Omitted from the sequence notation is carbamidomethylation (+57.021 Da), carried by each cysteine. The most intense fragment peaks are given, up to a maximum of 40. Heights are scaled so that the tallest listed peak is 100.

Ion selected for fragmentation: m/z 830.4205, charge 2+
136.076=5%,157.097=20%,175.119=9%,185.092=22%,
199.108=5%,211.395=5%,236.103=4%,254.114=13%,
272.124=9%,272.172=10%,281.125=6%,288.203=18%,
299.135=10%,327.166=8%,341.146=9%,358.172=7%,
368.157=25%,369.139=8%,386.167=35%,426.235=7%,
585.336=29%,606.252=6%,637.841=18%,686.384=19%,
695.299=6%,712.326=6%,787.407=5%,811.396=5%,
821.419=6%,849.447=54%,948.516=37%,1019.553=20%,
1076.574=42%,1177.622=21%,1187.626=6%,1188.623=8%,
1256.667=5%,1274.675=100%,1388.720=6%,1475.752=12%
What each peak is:
* 175.119 = y1
* 288.203 = y2
* 585.336 = y5
* 686.384 = y6
* 849.447 = y7
* 948.516 = y8
* 1019.553 = y9
* 1076.574 = y10
* 1177.622 = y11
* 1274.675 = y12
* 637.841 = y12++
* 1388.720 = y13
* 1475.752 = y14
* 185.092 = b2
* 272.124 = b3
* 386.167 = b4
* 712.326 = b8
* 811.396 = b9
* 1256.667 = y12-H2O
* 254.114 = b3-H2O
* 368.157 = b4-H2O
* 369.139 = b4-NH3
* 695.299 = b8-NH3
* 157.097 = a2
* 358.172 = a4
* 821.419 = p-H2O++
* 199.108 = int PT
* 281.125 = int PSN-H2O
* 299.135 = int PSN
* 327.166 = int PTGA
* 426.235 = int PTGAV
* 136.076 = immonium Y
Candidates:
1) SPSNPTGAVYTPAEIR	99%
Formula: C72H114N20O25
Calculated mass: 1658.8264 Da
Error: +0.0 ppm
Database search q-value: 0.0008
Protein match: Aspartate aminotransferase (aspC, Q55128)
Protein positions: 171-186
Measured neutral mass: 1658.826 Da
Termini: one end was not made by the enzyme
Residues whose order the peaks leave open: S1-P2, P12-E14

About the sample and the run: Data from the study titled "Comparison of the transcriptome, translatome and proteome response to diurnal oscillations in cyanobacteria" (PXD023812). The sample derives from Synechocystis sp. PCC 6803 substr. GT-I. Recorded for this sample: strain: PCC 6803 substrain GT-I; material: cells; medium: BG-11; setting: turbidostat photobioreactor, artificial day-night light regime, 7% CO2. For digestion, trypsin was used. Note that the data were acquired on Q Exactive HF with HCD fragmentation.